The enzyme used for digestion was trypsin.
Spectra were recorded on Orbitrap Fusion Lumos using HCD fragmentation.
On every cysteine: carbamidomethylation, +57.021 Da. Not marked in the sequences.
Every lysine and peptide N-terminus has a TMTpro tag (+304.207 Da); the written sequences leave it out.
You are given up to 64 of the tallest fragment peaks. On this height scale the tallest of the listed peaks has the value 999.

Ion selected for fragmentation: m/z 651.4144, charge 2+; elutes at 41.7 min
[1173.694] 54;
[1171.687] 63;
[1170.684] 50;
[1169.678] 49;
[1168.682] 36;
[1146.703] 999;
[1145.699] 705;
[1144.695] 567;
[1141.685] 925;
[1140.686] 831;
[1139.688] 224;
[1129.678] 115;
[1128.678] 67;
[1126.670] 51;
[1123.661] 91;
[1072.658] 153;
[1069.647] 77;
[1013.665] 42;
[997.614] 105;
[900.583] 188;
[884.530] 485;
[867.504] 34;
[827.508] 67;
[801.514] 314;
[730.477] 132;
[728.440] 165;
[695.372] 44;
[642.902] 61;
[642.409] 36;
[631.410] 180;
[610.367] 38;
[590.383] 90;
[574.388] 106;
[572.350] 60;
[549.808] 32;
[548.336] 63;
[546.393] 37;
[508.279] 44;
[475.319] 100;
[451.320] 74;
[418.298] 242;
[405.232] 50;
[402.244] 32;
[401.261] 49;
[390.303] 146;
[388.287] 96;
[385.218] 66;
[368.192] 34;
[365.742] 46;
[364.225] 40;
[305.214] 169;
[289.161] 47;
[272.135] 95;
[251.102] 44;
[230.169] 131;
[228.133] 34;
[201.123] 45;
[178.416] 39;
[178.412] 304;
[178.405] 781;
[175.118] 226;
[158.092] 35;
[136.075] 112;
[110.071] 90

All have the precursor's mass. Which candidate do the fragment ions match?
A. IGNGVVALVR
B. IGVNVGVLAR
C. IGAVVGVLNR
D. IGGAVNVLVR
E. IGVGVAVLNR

E: IGVGVAVLNR. Looking at matched b and y ions, we get 5 for A, 7 for B, 10 for C, 5 for D and 15 for E.

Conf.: 99%
Fragment ions: 158.092 [y1-17]; 175.118 [y1]; 228.133 [internal GVA]; 272.135 [y2-17]; 289.161 [y2]; 305.214 [intact tag]; 385.218 [y3-17]; 390.303 [a1]; 402.244 [y3]; 418.298 [b1]; 475.319 [b2]; 546.393 [a3]; 572.350 [y5]; 574.388 [b3]; 631.410 [b4]; 642.409 [p-18^2]; 642.902 [p-17^2]; 728.440 [y7]; 730.477 [b5]; 801.514 [b6]; 827.508 [y8]; 867.504 [y9-17]; 884.530 [y9]; 900.583 [b7]; 1013.665 [b8]